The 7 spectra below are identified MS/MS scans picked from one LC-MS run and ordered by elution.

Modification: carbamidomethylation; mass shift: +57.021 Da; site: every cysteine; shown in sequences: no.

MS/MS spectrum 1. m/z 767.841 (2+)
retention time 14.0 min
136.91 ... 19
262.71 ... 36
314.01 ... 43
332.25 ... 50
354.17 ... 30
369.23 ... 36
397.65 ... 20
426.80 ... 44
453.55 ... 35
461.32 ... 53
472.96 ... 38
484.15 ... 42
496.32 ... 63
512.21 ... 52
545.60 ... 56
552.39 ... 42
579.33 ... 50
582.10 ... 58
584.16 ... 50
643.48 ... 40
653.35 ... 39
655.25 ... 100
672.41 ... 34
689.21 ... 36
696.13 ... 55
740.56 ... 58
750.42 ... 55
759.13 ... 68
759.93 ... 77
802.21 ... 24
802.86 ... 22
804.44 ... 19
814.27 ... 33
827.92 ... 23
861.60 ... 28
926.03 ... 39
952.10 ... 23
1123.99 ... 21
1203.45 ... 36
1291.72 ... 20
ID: SSGHDSSRHHDNAK
Posterior probability: 0.90
Identified fragments:
136.91 ... 19 [unknown]
262.71 ... 36 [unknown]
314.01 ... 43 [y3-H2O]
332.25 ... 50 [y3]
354.17 ... 30 [unknown]
369.23 ... 36 [b4]
397.65 ... 20 [unknown]
426.80 ... 44 [unknown]
453.55 ... 35 [unknown]
461.32 ... 53 [unknown]
472.96 ... 38 [unknown]
484.15 ... 42 [b5]
496.32 ... 63 [unknown]
512.21 ... 52 [unknown]
545.60 ... 56 [unknown]
552.39 ... 42 [unknown]
579.33 ... 50 [unknown]
582.10 ... 58 [unknown]
584.16 ... 50 [y5]
643.48 ... 40 [unknown]
653.35 ... 39 [unknown]
655.25 ... 100 [unknown]
672.41 ... 34 [unknown]
689.21 ... 36 [unknown]
696.13 ... 55 [unknown]
740.56 ... 58 [unknown]
750.42 ... 55 [unknown]
759.13 ... 68 [prec-H2O(2+)]
759.93 ... 77 [unknown]
802.21 ... 24 [unknown]
802.86 ... 22 [unknown]
804.44 ... 19 [unknown]
814.27 ... 33 [b8]
827.92 ... 23 [unknown]
861.60 ... 28 [unknown]
926.03 ... 39 [unknown]
952.10 ... 23 [unknown]
1123.99 ... 21 [unknown]
1203.45 ... 36 [b11]
1291.72 ... 20 [unknown]

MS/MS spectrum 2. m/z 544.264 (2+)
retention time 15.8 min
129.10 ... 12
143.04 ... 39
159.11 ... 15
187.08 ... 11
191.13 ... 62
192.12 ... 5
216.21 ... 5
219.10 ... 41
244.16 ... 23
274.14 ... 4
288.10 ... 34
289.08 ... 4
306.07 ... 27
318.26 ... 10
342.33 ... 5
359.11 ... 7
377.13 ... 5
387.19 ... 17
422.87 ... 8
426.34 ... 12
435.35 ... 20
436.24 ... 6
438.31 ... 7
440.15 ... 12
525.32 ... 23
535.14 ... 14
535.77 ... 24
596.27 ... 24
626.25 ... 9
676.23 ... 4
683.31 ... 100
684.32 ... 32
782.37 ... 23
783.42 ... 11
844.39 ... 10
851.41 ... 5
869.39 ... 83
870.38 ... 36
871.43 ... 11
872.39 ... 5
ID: SMSVSASGHPK
Posterior probability: 0.99
Identified fragments:
129.10 ... 12 [y1-H2O]
143.04 ... 39 [unknown]
159.11 ... 15 [unknown]
187.08 ... 11 [unknown]
191.13 ... 62 [a2]
192.12 ... 5 [unknown]
216.21 ... 5 [unknown]
219.10 ... 41 [b2]
244.16 ... 23 [y2]
274.14 ... 4 [unknown]
288.10 ... 34 [b3-H2O]
289.08 ... 4 [unknown]
306.07 ... 27 [b3]
318.26 ... 10 [unknown]
342.33 ... 5 [y7(2+)]
359.11 ... 7 [unknown]
377.13 ... 5 [a4]
387.19 ... 17 [b4-H2O]
422.87 ... 8 [b9(2+)]
426.34 ... 12 [y9-H2O(2+)]
435.35 ... 20 [y9(2+)]
436.24 ... 6 [unknown]
438.31 ... 7 [y4]
440.15 ... 12 [unknown]
525.32 ... 23 [y5]
535.14 ... 14 [prec-H2O(2+)]
535.77 ... 24 [unknown]
596.27 ... 24 [y6]
626.25 ... 9 [unknown]
676.23 ... 4 [unknown]
683.31 ... 100 [y7]
684.32 ... 32 [y7 13C]
782.37 ... 23 [y8]
783.42 ... 11 [y8 13C]
844.39 ... 10 [b9]
851.41 ... 5 [y9-H2O]
869.39 ... 83 [y9]
870.38 ... 36 [y9 13C]
871.43 ... 11 [unknown]
872.39 ... 5 [unknown]

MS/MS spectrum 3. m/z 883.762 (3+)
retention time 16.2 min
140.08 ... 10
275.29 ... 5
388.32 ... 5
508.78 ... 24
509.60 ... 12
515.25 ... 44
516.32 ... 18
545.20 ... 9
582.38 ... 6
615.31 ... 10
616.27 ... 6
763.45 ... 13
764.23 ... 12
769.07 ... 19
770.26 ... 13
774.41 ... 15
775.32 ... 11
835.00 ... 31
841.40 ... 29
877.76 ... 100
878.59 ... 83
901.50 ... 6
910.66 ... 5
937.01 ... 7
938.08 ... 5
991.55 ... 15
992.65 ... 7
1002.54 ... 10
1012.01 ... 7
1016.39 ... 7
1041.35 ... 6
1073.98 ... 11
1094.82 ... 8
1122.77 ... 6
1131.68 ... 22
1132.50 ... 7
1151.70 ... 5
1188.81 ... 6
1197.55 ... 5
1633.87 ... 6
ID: RRTQSSGQDGRPQEEPHAEDLQK
Posterior probability: 0.90
Identified fragments:
140.08 ... 10 [unknown]
275.29 ... 5 [y2]
388.32 ... 5 [y3]
508.78 ... 24 [b9(2+)]
509.60 ... 12 [unknown]
515.25 ... 44 [unknown]
516.32 ... 18 [unknown]
545.20 ... 9 [unknown]
582.38 ... 6 [unknown]
615.31 ... 10 [b11(2+) or y5-NH3]
616.27 ... 6 [unknown]
763.45 ... 13 [unknown]
764.23 ... 12 [unknown]
769.07 ... 19 [unknown]
770.26 ... 13 [unknown]
774.41 ... 15 [unknown]
775.32 ... 11 [unknown]
835.00 ... 31 [b22(3+)]
841.40 ... 29 [unknown]
877.76 ... 100 [prec-H2O(3+)]
878.59 ... 83 [unknown]
901.50 ... 6 [b8]
910.66 ... 5 [unknown]
937.01 ... 7 [unknown]
938.08 ... 5 [unknown]
991.55 ... 15 [unknown]
992.65 ... 7 [unknown]
1002.54 ... 10 [unknown]
1012.01 ... 7 [unknown]
1016.39 ... 7 [b9]
1041.35 ... 6 [unknown]
1073.98 ... 11 [b19(2+)]
1094.82 ... 8 [unknown]
1122.77 ... 6 [b20-H2O(2+)]
1131.68 ... 22 [b20(2+)]
1132.50 ... 7 [unknown]
1151.70 ... 5 [unknown]
1188.81 ... 6 [unknown]
1197.55 ... 5 [unknown]
1633.87 ... 6 [y14]

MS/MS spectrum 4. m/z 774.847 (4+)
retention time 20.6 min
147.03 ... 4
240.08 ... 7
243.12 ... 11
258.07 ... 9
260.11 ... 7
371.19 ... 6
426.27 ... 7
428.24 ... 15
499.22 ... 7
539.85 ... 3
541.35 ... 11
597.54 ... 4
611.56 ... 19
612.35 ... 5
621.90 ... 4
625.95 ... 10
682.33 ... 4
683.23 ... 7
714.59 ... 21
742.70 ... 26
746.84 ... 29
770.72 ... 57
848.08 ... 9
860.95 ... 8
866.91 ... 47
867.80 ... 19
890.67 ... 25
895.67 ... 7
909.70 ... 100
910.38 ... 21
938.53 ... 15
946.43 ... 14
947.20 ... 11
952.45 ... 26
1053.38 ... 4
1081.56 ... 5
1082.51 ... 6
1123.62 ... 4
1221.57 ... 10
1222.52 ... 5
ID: [Acetyl]-AEQGAGGDGHRGGDGATHSDPASDGYKVQEK
Posterior probability: 0.90
Identified fragments:
147.03 ... 4 [y1]
240.08 ... 7 [unknown]
243.12 ... 11 [b2]
258.07 ... 9 [y2-H2O]
260.11 ... 7 [unknown]
371.19 ... 6 [b3]
426.27 ... 7 [y7(2+)]
428.24 ... 15 [b4]
499.22 ... 7 [b5]
539.85 ... 3 [b11(2+)]
541.35 ... 11 [unknown]
597.54 ... 4 [y17(3+)]
611.56 ... 19 [y11(2+)]
612.35 ... 5 [unknown]
621.90 ... 4 [unknown]
625.95 ... 10 [b20(3+)]
682.33 ... 4 [unknown]
683.23 ... 7 [b15(2+)]
714.59 ... 21 [unknown]
742.70 ... 26 [unknown]
746.84 ... 29 [unknown]
770.72 ... 57 [prec-H2O(4+)]
848.08 ... 9 [y25(3+)]
860.95 ... 8 [y26-H2O(3+)]
866.91 ... 47 [y16(2+) or y26(3+)]
867.80 ... 19 [unknown]
890.67 ... 25 [y27(3+)]
895.67 ... 7 [y17(2+)]
909.70 ... 100 [y28(3+)]
910.38 ... 21 [unknown]
938.53 ... 15 [b20(2+)]
946.43 ... 14 [unknown]
947.20 ... 11 [unknown]
952.45 ... 26 [y29(3+)]
1053.38 ... 4 [y9]
1081.56 ... 5 [unknown]
1082.51 ... 6 [unknown]
1123.62 ... 4 [b24(2+)]
1221.57 ... 10 [y11]
1222.52 ... 5 [y11 13C]

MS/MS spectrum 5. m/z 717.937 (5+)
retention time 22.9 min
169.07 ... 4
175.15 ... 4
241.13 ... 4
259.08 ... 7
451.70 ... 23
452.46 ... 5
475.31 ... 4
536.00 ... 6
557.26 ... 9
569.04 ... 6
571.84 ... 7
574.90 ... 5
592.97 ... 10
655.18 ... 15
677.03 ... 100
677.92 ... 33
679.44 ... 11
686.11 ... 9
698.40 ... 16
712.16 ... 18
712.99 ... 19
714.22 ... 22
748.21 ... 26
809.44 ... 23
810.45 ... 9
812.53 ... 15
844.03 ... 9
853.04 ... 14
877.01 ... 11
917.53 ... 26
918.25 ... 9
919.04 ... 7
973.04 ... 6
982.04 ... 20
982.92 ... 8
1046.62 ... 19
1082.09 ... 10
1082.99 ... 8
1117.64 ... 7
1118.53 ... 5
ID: TDRGKGHSGSSEESSDSEEEAAPAASAAQAKPALEK
Posterior probability: 0.90
Identified fragments:
169.07 ... 4 [unknown]
175.15 ... 4 [unknown]
241.13 ... 4 [unknown]
259.08 ... 7 [y2-NH3]
451.70 ... 23 [unknown]
452.46 ... 5 [unknown]
475.31 ... 4 [unknown]
536.00 ... 6 [b11(2+)]
557.26 ... 9 [y5]
569.04 ... 6 [unknown]
571.84 ... 7 [unknown]
574.90 ... 5 [unknown]
592.97 ... 10 [y12(2+)]
655.18 ... 15 [b19(3+)]
677.03 ... 100 [y14(2+)]
677.92 ... 33 [unknown]
679.44 ... 11 [unknown]
686.11 ... 9 [unknown]
698.40 ... 16 [unknown]
712.16 ... 18 [unknown]
712.99 ... 19 [unknown]
714.22 ... 22 [unknown]
748.21 ... 26 [y16(2+)]
809.44 ... 23 [b16(2+)]
810.45 ... 9 [unknown]
812.53 ... 15 [y17(2+)]
844.03 ... 9 [unknown]
853.04 ... 14 [b17(2+)]
877.01 ... 11 [y18(2+)]
917.53 ... 26 [b18(2+)]
918.25 ... 9 [unknown]
919.04 ... 7 [unknown]
973.04 ... 6 [b19-H2O(2+)]
982.04 ... 20 [b19(2+)]
982.92 ... 8 [unknown]
1046.62 ... 19 [b20(2+)]
1082.09 ... 10 [b21(2+)]
1082.99 ... 8 [unknown]
1117.64 ... 7 [b22(2+)]
1118.53 ... 5 [unknown]

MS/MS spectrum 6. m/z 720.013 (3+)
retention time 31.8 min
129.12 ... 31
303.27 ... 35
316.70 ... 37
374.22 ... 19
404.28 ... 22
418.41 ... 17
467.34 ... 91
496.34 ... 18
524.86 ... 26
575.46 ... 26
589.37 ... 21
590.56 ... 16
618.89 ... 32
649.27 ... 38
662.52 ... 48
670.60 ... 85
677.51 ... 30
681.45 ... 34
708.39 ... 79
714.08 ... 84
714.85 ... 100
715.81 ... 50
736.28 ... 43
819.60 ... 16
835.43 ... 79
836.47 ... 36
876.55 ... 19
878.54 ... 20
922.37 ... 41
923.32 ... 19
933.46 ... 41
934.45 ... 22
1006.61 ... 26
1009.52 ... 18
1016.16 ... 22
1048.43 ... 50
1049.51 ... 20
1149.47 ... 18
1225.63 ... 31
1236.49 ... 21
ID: TRLYDSVSSTDGEDSLERK
Posterior probability: 0.99
Identified fragments:
129.12 ... 31 [y1-H2O]
303.27 ... 35 [y2]
316.70 ... 37 [y5(2+)]
374.22 ... 19 [y6(2+)]
404.28 ... 22 [unknown]
418.41 ... 17 [b7(2+)]
467.34 ... 91 [y8(2+)]
496.34 ... 18 [b9-H2O(2+)]
524.86 ... 26 [y9(2+)]
575.46 ... 26 [y10(2+)]
589.37 ... 21 [unknown]
590.56 ... 16 [unknown]
618.89 ... 32 [y11(2+)]
649.27 ... 38 [b5]
662.52 ... 48 [y12(2+)]
670.60 ... 85 [unknown]
677.51 ... 30 [unknown]
681.45 ... 34 [unknown]
708.39 ... 79 [a6]
714.08 ... 84 [prec-H2O(3+)]
714.85 ... 100 [unknown]
715.81 ... 50 [unknown]
736.28 ... 43 [b6]
819.60 ... 16 [unknown]
835.43 ... 79 [b7]
836.47 ... 36 [b7 13C]
876.55 ... 19 [y7]
878.54 ... 20 [unknown]
922.37 ... 41 [b8]
923.32 ... 19 [b8 13C]
933.46 ... 41 [y8]
934.45 ... 22 [y8 13C]
1006.61 ... 26 [b18(2+)]
1009.52 ... 18 [b9]
1016.16 ... 22 [unknown]
1048.43 ... 50 [y9]
1049.51 ... 20 [y9 13C]
1149.47 ... 18 [y10]
1225.63 ... 31 [b11]
1236.49 ... 21 [y11]

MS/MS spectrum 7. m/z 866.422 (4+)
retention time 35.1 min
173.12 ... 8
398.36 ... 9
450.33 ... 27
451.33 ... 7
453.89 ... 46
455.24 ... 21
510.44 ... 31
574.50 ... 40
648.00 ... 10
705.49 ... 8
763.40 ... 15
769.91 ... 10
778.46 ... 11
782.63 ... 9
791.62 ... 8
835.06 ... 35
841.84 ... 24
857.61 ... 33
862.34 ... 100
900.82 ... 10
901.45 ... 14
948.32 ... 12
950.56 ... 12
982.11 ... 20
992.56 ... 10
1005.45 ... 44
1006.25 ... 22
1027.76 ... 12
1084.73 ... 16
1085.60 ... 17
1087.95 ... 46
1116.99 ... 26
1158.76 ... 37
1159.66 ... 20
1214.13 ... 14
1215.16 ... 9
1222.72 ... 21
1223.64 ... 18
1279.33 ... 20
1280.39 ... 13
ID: ASTRPQHQIQFDEDMDSSLKQEKPTDFRK
Posterior probability: 0.90
Identified fragments:
173.12 ... 8 [unknown]
398.36 ... 9 [b4-H2O]
450.33 ... 27 [y3]
451.33 ... 7 [y3 13C]
453.89 ... 46 [b8(2+)]
455.24 ... 21 [unknown]
510.44 ... 31 [b9(2+)]
574.50 ... 40 [b10(2+)]
648.00 ... 10 [b11(2+)]
705.49 ... 8 [b12(2+)]
763.40 ... 15 [y6]
769.91 ... 10 [b13(2+)]
778.46 ... 11 [b7]
782.63 ... 9 [y13(2+)]
791.62 ... 8 [unknown]
835.06 ... 35 [unknown]
841.84 ... 24 [unknown]
857.61 ... 33 [unknown]
862.34 ... 100 [prec-H2O(4+)]
900.82 ... 10 [b23(3+)]
901.45 ... 14 [unknown]
948.32 ... 12 [unknown]
950.56 ... 12 [b16(2+)]
982.11 ... 20 [unknown]
992.56 ... 10 [unknown]
1005.45 ... 44 [b26(3+)]
1006.25 ... 22 [unknown]
1027.76 ... 12 [y17(2+)]
1084.73 ... 16 [unknown]
1085.60 ... 17 [unknown]
1087.95 ... 46 [unknown]
1116.99 ... 26 [unknown]
1158.76 ... 37 [y19(2+)]
1159.66 ... 20 [unknown]
1214.13 ... 14 [unknown]
1215.16 ... 9 [unknown]
1222.72 ... 21 [y20(2+)]
1223.64 ... 18 [unknown]
1279.33 ... 20 [y21(2+)]
1280.39 ... 13 [unknown]

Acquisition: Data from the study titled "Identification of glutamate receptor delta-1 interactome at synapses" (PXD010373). Source organism: Mus musculus. The sample: strain: Swiss; material: brain synaptic membrane fraction; time: postnatal day 15; extract: immunoprecipitation, on-bead tryptic digest. Protein cleavage by trypsin. The instrument was Orbitrap Fusion Lumos, and the fragmentation method was HCD. Fragment m/z values are accurate only to about 0.5.